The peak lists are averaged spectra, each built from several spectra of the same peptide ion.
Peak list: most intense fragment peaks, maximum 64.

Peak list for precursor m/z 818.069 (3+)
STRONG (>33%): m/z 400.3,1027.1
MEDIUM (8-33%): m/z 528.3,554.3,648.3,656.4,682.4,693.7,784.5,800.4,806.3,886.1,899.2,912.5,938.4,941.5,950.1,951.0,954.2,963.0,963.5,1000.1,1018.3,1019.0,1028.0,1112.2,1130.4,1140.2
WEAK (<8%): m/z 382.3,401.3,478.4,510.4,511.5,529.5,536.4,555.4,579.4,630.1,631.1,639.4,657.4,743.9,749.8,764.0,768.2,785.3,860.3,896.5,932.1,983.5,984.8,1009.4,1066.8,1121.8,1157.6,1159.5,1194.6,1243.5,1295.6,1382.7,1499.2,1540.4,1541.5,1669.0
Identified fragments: y3 (400.3), y4 (528.3), y5 (656.4), y6 (784.5), y7 (912.5), y8 (983.5), y10 (1157.6), y10++ (579.4), y11++ (630.1), y12++ (693.7), y15++ (886.1), y16++ (950.1), y19++ (1112.2), b6 (554.3), b7 (682.4), b9 (938.4), b11 (1194.6), b12 (1295.6), b12++ (648.3), b13 (1382.7), b17++ (899.2), b18++ (963.0), b19++ (1027.1), y3-H2O (382.3), y4-H2O (510.4), b18-H2O++ (954.2), b19-H2O++ (1018.3), y3 iso1 (401.3), y5 iso1 (657.4)
Sequence: AASPQVQQQQQTSSAQQQQPQR
Confidence: 0.99
Competing matches: none
PTMs: none; Calculated mass: 2451.1851 Da; Backbone bonds with an ion: 14 of 21; Species: Schizosaccharomyces pombe; Order not fixed by the main ion series: A1-S3, P4-V6, P20-R22

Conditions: The sample under study is from Schizosaccharomyces pombe. Fragmentation mode: CID. Fragments were measured at unit resolution, so match them within 0.5 m/z.